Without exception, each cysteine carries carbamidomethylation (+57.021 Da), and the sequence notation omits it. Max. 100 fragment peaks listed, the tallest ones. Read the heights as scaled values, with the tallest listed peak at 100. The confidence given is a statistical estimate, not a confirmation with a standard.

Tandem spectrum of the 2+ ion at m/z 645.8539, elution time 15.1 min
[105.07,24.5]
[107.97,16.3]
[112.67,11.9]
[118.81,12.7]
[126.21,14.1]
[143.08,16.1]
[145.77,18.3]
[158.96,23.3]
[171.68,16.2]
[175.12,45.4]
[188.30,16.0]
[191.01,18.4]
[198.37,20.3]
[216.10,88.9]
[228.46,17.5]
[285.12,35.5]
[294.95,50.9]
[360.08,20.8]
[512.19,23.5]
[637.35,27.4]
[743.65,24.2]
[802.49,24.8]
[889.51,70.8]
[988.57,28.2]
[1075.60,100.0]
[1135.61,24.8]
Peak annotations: y1 at 175.12; y7 at 802.49; y8 at 889.51; y9 at 988.57; y10 at 1075.60; b2 at 216.10; b3-H2O at 285.12
Sequences that fit:
  SQSVSAVESLKR 0.90
Mods: none; Molecular formula: C53H95N17O20; Theoretical neutral mass: 1289.6939 Da; Bonds covered: 5 of 11; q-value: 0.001; Measured neutral mass: 1289.693 Da; Residues whose order the peaks leave open: S1-Q2, A6-K11

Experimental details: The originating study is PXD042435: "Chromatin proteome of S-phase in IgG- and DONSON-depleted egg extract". This sample is of Xenopus laevis origin. Replicating chromatin from Xenopus laevis egg extract was isolated in mid S-phase to test the role of DONSON in DNA replication. Extract was immunodepleted with control IgG or DONSON antibodies, and the chromatin proteome was analysed by mass spectrometry after gel fractionation. Sample details: material: egg extract replicating chromatin; fraction: band 03. The digest was prepared with trypsin. The measurements were made on Orbitrap Fusion Lumos.